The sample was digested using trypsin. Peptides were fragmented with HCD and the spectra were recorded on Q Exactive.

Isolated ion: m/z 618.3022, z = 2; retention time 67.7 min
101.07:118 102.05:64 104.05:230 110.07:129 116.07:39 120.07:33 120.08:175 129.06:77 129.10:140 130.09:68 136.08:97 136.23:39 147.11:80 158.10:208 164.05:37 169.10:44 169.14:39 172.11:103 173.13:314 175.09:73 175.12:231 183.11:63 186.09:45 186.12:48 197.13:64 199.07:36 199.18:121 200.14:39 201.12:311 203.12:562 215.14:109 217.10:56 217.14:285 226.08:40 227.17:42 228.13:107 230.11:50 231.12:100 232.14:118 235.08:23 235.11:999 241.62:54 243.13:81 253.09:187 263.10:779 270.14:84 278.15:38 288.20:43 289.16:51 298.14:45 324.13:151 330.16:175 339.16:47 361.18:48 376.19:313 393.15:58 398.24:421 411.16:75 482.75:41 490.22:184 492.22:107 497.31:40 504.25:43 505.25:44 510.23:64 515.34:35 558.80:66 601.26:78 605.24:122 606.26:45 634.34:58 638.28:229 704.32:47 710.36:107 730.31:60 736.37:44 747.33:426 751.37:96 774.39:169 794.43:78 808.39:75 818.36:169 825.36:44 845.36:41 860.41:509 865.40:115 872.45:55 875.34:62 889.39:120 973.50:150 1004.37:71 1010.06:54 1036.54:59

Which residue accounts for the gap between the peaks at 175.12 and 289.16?
Here the gap is 114.04, a match for asparagine (N) with its residue mass of 114.04.

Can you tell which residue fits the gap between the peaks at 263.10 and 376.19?
A difference of 113.09 is observed; it matches leucine or isoleucine (L/I), residue mass 113.08.

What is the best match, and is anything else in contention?
DFILENQSNR
Confidence: secure, 99%

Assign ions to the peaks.
immonium Q: 101.07
immonium E: 102.05
immonium F: 120.08
y1: 175.12
a2: 235.11
b2: 263.10
y2: 289.16
b3: 376.19
y4: 504.25
y5-NH3: 601.26
y6-NH3: 730.31
y6: 747.33
b7: 860.41
y8: 973.50

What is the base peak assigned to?
Assignment for m/z 235.11: a2, i.e. the first 2 residues (DF), charge 1+, minus CO.

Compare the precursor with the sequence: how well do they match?
-3.5 ppm, based on a calculated m/z of 618.3044.

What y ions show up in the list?
y1, y2, y4, y6 and y8.

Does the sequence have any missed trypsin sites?
No site was missed.